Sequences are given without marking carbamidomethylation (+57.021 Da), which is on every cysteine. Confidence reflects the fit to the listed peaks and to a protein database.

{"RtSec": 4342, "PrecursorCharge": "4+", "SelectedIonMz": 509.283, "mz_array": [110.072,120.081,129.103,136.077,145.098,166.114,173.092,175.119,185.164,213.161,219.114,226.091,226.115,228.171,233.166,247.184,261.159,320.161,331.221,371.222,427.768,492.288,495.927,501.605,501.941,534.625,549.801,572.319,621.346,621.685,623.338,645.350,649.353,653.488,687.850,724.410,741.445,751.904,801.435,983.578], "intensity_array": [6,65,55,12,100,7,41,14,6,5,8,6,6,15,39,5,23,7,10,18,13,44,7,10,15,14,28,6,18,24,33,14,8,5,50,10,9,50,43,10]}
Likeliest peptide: TAFIVKEFN[+0.9840]ELPAIERR (very strong)
Mods: deamidation on N9
Elemental formula: C93H148N24O27
Calculated mass: 2033.0946 Da
Share of listed intensity explained: 86%
Bonds covered: 12 of 16
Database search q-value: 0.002
Order not fixed by the main ion series: T1-A2, P12-E15
Marked peaks: 120.081 -> F immonium, 145.098 -> a(2), 166.114 -> y(2)++, 173.092 -> b(2), 175.119 -> y(1), 185.164 -> internal-IV-CO, 213.161 -> internal-IV, 219.114 -> internal-AF, 228.171 -> internal-VK, 233.166 -> internal-FI-CO, 261.159 -> internal-FI, 320.161 -> b(3), 331.221 -> y(2), 371.222 -> y(6)++, 427.768 -> y(7)++, 492.288 -> y(8)++, 501.605 -> y(12)+++, 501.941 -> y(12)+++ isotope, 534.625 -> y(13)+++, 549.801 -> y(9)++, 572.319 -> y(14)+++, 621.346 -> y(15)+++, 621.685 -> y(15)+++ isotope, 623.338 -> y(10)++, 687.850 -> y(11)++, 724.410 -> y(6)-NH3, 741.445 -> y(6), 751.904 -> y(12)++, 801.435 -> y(13)++, 983.578 -> y(8)

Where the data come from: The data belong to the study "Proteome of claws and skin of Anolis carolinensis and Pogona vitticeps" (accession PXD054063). Species in the dataset: Anolis carolinensis and Pogona vitticeps. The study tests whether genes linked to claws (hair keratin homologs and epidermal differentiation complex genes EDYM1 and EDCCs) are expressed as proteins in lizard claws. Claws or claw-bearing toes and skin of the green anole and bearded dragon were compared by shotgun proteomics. Experimental condition: material: back skin. Proteins were digested with trypsin. These are HCD spectra acquired on Orbitrap Exploris 480.